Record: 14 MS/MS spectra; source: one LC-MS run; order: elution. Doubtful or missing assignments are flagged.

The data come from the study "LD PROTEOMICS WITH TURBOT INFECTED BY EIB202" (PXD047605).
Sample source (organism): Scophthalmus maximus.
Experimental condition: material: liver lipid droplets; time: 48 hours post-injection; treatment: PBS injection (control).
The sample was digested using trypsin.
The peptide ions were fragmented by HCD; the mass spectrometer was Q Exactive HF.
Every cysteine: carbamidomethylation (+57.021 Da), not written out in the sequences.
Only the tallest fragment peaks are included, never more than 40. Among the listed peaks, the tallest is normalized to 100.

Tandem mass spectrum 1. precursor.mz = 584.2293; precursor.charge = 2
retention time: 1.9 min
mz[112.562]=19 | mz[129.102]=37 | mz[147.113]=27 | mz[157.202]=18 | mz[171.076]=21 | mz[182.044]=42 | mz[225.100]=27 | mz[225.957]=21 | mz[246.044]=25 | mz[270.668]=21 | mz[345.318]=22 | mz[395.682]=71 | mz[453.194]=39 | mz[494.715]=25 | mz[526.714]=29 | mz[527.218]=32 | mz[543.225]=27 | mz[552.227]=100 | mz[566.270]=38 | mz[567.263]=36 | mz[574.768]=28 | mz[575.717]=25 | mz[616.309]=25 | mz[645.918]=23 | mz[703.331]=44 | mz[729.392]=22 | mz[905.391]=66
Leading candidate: unassigned

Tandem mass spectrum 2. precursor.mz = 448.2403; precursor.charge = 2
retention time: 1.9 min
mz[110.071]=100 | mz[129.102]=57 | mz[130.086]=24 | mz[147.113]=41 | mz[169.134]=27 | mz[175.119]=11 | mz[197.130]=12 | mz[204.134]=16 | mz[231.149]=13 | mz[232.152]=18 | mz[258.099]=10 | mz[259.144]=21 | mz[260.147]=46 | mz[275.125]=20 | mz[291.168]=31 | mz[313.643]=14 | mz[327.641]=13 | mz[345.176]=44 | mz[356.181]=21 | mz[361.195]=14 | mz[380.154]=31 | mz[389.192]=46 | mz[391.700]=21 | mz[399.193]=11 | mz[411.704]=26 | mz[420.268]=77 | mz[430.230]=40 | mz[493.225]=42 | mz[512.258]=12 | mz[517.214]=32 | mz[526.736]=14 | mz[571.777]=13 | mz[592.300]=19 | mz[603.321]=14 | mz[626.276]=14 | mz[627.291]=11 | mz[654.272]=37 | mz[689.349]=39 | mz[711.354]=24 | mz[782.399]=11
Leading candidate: LAAQHAER (confidence 0.55)
Labelled peaks:
ion	m/z
imm(H)	110.071
y1	175.119
y6++	356.181
y7++	391.700
y4	512.258
y6	711.354
y7	782.399

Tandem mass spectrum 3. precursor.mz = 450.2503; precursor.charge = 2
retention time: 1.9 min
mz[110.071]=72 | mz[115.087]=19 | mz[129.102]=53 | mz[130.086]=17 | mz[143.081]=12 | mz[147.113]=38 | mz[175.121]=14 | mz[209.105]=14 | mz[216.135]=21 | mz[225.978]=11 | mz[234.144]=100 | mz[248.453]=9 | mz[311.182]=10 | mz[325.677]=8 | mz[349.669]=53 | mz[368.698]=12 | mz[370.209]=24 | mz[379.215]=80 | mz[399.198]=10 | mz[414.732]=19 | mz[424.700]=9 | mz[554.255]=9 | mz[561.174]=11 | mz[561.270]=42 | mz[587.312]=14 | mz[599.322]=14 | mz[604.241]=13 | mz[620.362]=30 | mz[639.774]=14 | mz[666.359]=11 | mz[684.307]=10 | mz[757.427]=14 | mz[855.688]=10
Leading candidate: AAHSTVVSK (confidence 0.90)
Labelled peaks:
ion	m/z
imm(H)	110.071
a2	115.087
y1-H2O	129.102
y1-NH3	130.086
b2	143.081
y1	147.113
AH internal	209.105
y2-H2O	216.135
y2	234.144
y7-H2O++	370.209
y7++	379.215
y8++	414.732
y6	620.362
b7	666.359
y7	757.427

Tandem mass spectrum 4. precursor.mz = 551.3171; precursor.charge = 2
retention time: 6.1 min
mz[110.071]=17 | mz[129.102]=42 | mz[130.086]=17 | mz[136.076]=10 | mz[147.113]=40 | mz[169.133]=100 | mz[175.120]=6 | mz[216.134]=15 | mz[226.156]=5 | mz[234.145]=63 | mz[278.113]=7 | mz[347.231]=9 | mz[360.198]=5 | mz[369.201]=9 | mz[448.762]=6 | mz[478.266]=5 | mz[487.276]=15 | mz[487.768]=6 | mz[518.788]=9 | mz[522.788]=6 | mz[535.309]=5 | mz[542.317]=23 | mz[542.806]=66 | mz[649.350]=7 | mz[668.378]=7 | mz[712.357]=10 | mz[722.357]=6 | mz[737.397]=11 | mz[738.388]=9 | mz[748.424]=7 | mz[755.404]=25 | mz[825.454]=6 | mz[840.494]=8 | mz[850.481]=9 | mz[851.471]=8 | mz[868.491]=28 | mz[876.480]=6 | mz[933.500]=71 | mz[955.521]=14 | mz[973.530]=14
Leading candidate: KGPTIEELSK (confidence 0.45)
Labelled peaks:
ion	m/z
y1-H2O	129.102
y1-NH3	130.086
y1	147.113
y2-H2O	216.134
y2	234.145
y3	347.231
b7-H2O++	369.201
b9++	478.266
y9++	487.276
parent-H2O++	542.317
parent-NH3++	542.806
b7-H2O	737.397
b7-NH3	738.388
b7	755.404
a8	840.494
b8-H2O	850.481
b8-NH3	851.471
b8	868.491
b9	955.521
y9	973.530

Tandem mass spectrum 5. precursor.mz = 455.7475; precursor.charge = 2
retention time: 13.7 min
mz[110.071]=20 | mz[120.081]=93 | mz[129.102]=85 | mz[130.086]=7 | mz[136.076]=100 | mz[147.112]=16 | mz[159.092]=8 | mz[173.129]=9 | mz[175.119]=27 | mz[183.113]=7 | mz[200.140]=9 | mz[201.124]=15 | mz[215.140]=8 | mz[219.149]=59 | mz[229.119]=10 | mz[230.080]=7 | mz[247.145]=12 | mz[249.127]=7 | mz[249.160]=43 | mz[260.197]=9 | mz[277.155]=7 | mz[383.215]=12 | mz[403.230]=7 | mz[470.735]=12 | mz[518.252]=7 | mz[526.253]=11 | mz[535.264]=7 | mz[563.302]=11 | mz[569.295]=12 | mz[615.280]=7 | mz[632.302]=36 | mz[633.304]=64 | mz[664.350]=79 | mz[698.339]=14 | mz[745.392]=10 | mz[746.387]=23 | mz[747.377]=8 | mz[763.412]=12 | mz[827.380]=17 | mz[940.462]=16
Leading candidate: FVTSSELK (confidence 0.90)
Labelled peaks:
ion	m/z
imm(F)	120.081
y1-H2O	129.102
y1-NH3	130.086
y1	147.112
a2	219.149
b2	247.145
y2	260.197
y5	563.302
y6	664.350
y7	763.412
Probably mixed in: AKVELEEWHAR, charge 3, m/z 456.57; its peaks: y1 175.119, b2 200.140, y3 383.215, y4 569.295, y5 698.339, y6 827.380, y7 940.462

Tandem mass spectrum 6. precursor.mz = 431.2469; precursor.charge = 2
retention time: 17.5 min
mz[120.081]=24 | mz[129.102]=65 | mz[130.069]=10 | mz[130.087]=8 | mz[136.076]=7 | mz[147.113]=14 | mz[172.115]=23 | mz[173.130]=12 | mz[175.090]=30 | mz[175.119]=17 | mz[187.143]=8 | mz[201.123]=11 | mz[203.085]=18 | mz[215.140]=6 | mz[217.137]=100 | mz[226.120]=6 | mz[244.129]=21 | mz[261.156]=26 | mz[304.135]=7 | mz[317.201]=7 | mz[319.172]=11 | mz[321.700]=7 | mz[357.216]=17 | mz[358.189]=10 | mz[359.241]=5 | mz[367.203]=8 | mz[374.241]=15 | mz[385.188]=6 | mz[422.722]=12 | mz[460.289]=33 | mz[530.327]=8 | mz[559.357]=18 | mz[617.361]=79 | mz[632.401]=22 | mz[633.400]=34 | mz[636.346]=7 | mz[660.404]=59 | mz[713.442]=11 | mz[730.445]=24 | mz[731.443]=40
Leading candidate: MLSGVINK (confidence 0.98)
Labelled peaks:
ion	m/z
y1-H2O	129.102
y1-NH3	130.087
y1	147.113
a2	217.137
y2-NH3	244.129
y2	261.156
y3-NH3	357.216
y3	374.241
y5	530.327
y6	617.361
y7	730.445

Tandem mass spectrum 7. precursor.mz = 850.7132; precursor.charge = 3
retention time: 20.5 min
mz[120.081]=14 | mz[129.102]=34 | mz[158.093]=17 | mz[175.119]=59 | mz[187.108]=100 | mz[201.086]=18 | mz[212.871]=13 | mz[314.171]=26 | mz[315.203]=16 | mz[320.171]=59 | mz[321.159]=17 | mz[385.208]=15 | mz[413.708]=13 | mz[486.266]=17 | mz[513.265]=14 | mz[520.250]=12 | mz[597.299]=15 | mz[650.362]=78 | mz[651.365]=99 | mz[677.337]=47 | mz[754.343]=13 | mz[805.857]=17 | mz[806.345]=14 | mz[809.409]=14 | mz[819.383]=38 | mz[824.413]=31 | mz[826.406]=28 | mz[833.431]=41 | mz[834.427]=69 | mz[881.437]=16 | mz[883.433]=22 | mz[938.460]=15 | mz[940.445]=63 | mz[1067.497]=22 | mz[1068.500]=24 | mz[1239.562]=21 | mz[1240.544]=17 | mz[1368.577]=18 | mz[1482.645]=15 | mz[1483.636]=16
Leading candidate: no confident match

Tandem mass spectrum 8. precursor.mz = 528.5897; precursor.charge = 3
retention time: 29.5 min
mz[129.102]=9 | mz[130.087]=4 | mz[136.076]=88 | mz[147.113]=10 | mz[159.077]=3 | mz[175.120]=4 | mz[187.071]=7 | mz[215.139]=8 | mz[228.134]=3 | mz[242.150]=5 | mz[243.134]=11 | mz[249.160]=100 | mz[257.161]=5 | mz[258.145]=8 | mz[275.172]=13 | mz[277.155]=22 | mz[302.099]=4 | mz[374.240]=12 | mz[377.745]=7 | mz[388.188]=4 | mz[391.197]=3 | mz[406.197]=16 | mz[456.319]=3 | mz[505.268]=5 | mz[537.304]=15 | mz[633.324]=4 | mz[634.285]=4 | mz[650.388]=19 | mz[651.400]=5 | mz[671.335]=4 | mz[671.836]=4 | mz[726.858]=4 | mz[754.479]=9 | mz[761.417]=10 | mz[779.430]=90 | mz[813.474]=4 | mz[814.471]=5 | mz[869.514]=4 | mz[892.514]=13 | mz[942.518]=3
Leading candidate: none found
A peptide near this m/z would explain some peaks: YIEIYVQK, charge 2, m/z 528.29; its peaks: y1 147.113, y2 275.172, b2 277.155, y3 374.240, b3 406.197, y4 537.304, y5 650.388, y6 779.430, y7 892.514

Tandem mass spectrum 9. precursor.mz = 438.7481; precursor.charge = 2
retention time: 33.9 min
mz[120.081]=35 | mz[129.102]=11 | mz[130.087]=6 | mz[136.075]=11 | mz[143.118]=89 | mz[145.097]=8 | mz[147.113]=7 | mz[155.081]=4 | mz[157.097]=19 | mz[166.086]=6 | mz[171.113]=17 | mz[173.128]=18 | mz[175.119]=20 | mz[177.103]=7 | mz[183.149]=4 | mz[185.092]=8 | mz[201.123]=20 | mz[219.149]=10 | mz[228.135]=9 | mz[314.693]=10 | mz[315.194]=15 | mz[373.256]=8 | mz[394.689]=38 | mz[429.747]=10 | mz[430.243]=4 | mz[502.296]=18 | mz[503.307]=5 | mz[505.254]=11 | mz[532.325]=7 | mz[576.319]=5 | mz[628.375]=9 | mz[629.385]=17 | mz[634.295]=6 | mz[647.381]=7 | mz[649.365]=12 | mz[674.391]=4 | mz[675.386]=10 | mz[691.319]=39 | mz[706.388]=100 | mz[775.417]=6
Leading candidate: GIGFEVVR (confidence 0.75)
Labelled peaks:
ion	m/z
imm(F)	120.081
a2	143.118
b2	171.113
y1	175.119
b3	228.135
y3	373.256
parent-H2O++	429.747
y4	502.296
y5	649.365
y6	706.388

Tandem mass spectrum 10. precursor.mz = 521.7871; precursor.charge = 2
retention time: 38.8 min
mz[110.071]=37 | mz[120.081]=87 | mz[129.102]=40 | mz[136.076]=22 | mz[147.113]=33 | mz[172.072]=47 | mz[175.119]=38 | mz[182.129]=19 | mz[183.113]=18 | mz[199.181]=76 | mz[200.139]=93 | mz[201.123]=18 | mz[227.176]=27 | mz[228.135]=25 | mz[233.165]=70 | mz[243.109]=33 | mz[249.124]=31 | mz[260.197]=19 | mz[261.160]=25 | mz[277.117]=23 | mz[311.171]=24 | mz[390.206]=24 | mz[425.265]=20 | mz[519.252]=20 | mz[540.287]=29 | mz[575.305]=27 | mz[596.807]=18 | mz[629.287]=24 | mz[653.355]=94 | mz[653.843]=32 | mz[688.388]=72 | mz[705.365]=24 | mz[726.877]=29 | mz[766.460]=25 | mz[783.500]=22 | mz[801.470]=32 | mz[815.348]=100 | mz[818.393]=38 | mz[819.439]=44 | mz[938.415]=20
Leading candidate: EFILDHLR (confidence 0.65)
Labelled peaks:
ion	m/z
imm(H)	110.071
imm(F)	120.081
y1	175.119
a2	249.124
b2	277.117
b3	390.206
y3	425.265
y4	540.287
y6	766.460

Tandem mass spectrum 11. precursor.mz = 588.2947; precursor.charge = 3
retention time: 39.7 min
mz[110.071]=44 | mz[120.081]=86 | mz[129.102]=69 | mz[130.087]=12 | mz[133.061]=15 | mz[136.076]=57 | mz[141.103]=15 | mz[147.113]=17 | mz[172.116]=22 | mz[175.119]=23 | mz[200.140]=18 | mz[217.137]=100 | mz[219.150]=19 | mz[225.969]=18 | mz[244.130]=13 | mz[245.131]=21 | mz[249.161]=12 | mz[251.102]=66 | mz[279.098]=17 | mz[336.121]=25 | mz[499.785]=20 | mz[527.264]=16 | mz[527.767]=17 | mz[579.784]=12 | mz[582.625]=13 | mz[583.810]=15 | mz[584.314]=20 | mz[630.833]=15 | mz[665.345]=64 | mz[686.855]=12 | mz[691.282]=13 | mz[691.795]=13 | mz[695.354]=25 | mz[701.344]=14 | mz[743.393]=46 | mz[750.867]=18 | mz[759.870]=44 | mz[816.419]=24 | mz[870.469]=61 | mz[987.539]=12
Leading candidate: no confident match

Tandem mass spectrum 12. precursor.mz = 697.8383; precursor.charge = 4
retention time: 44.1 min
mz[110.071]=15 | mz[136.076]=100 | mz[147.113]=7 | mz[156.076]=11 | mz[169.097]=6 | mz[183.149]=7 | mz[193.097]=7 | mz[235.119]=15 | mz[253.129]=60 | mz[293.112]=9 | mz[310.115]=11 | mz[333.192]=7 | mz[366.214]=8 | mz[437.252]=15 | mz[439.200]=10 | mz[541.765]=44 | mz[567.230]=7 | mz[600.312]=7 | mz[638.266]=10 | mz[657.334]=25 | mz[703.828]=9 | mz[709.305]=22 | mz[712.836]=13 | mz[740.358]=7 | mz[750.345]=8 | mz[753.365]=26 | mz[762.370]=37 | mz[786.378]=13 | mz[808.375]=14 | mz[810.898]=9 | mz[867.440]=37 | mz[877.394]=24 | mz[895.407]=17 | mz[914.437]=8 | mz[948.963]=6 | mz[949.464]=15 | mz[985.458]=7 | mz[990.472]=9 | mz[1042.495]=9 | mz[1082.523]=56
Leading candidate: unknown
A peptide near this m/z would explain some peaks: DGHWAAAVSLPAESHVEWK, charge 3, m/z 697.34; its peaks: y1 147.113, b3 310.115, y2 333.192, b5 567.230, b6 638.266, b7 709.305, b8 808.375, b9 895.407, y7 914.437, y9 1082.523

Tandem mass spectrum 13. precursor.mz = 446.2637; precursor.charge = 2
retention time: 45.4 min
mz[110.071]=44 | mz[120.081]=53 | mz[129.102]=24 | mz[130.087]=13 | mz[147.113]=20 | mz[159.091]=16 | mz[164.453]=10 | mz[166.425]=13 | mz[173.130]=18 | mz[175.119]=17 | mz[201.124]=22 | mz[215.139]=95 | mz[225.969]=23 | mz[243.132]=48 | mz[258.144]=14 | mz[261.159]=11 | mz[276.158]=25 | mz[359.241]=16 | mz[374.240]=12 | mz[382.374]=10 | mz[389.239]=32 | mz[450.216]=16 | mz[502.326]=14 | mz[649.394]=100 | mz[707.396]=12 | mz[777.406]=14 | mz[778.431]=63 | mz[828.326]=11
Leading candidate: LEFLLEK (confidence 0.98)
Labelled peaks:
ion	m/z
imm(F)	120.081
y1-H2O	129.102
y1-NH3	130.087
y1	147.113
a2	215.139
b2	243.132
y2-H2O	258.144
FL internal	261.159
y2	276.158
y3	389.239
y4	502.326
y5	649.394
y6	778.431

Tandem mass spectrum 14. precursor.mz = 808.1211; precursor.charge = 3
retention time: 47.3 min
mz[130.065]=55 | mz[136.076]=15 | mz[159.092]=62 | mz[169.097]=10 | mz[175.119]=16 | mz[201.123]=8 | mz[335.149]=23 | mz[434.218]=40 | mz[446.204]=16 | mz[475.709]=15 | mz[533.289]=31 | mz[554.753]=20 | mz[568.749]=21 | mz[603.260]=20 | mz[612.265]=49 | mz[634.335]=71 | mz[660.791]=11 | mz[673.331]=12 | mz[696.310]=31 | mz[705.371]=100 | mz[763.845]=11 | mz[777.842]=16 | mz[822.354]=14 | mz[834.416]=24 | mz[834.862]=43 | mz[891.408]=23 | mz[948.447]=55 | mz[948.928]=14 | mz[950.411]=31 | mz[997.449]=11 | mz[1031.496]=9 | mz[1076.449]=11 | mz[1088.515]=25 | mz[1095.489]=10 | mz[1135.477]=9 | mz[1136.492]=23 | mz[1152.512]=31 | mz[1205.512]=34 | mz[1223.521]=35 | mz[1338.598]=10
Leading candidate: no confident match
A peptide near this m/z would explain some peaks: VEFHHGDQWSPAYNLNWGM[Oxidation]NEATVVCR, charge 4, m/z 809.11; its peaks: y1 175.119, y2 335.149, y3 434.218, y4 533.289, y5 634.335, y6 705.371, b7 822.354, y7 834.416, b8 950.411, y9 1095.489, b9 1136.492, y10 1152.512, b10 1223.521, y11 1338.598